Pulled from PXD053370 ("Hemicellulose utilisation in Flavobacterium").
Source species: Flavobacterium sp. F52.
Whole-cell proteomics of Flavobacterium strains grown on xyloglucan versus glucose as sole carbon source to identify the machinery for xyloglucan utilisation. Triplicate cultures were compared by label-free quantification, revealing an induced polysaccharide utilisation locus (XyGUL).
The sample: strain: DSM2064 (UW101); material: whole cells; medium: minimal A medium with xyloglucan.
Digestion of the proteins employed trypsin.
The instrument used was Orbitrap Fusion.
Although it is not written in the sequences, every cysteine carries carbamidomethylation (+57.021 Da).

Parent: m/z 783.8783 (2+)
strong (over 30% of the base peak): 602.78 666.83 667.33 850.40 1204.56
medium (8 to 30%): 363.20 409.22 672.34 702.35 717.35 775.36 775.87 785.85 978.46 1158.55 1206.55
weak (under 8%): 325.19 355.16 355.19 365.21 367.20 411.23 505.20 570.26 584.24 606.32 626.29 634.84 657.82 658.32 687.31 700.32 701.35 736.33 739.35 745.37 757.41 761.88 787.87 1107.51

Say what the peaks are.
409.22  y3
850.40  y7
978.46  y8
1107.51  y9
1204.56  y10
602.78  y10++
666.83  y11++
702.35  y12++
363.20  b3
717.35  b6
1158.55  b10
736.33  y6-NH3
657.82  y11-H2O++
658.32  y11-NH3++
700.32  b6-NH3
775.36  precursor-NH3++
355.16  int. PEQ
667.33  y11++ isotope
775.87  precursor-NH3++ isotope

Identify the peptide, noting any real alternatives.
YAKPEQPQTDSFR (99%)

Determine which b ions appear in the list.
b3, b6 and b10.

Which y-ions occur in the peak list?
y3, y7, y8, y9, y10, y11 and y12.

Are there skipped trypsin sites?
No site was missed.

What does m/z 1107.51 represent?
Ion y9 is the peak at m/z 1107.51: the last 9 residues (EQPQTDSFR), charge 1+.